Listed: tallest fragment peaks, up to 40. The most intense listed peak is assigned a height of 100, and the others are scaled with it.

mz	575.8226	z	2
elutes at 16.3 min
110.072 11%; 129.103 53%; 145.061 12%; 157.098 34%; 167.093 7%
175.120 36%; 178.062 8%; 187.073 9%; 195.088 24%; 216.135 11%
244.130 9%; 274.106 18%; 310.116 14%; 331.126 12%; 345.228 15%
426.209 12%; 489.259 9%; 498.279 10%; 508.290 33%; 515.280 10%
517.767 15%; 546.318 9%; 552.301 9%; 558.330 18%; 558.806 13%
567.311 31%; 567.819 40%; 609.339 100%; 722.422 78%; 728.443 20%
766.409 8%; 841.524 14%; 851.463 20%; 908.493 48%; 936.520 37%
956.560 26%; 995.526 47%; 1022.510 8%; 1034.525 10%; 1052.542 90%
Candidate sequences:
- GHDLGIVGVAGR - very likely
Chemical formula: C49H83N17O15; Precursor mass error: +4.5 ppm; Intensity explained: 20%; Cleavages seen: 5 of 11; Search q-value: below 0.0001
Fragment annotation: immonium H at 110.072; a2 at 167.093; y1 at 175.120; b2 at 195.088; b3 at 310.116; y6 at 558.330; prec-NH3++ at 567.311; y8 at 728.443; y9 at 841.524; y10 at 956.560
Probable second peptide in the scan: VGSGEITYAVR/2 at m/z 576.31, with b2 at 157.098; b3 at 244.130; y3 at 345.228; y4 at 508.290; y5 at 609.339; y6 at 722.422; y7 at 851.463; y10 at 1052.542

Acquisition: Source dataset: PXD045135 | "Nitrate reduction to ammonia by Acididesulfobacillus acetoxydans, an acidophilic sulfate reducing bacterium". The material is from Acididesulfobacillus acetoxydans. Sample conditions: strain: DSM 29876; material: cells; medium: anoxic basal medium with glycerol and yeast extract; time: mid-exponential phase; treatment: nitrate as electron acceptor (20 mM nitrate). Peptides were produced with trypsin as the protease. Acquired on Orbitrap Exploris 480 with HCD.